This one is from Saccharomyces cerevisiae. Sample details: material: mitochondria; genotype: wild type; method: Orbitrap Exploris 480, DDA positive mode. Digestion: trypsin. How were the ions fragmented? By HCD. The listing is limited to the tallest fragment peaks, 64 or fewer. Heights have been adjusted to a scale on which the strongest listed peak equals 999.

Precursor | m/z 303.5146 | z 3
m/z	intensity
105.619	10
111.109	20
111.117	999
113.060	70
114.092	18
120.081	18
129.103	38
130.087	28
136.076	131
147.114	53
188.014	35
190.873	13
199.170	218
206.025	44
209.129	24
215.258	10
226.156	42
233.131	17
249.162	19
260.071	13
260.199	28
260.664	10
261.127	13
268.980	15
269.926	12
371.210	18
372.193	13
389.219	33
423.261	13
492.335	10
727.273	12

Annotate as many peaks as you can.
- 129.103: y1-H2O
- 130.087: y1-NH3
- 136.076: Y immonium
- 147.114: y1
- 209.129: b2-NH3
- 226.156: b2
- 260.199: y2
- 260.664: y4^2+
- 371.210: b3-H2O
- 372.193: b3-NH3
- 389.219: b3
- 423.261: y3

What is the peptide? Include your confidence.
* KPYPYLK 0.99

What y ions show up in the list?
y1, y2, y3 and y4.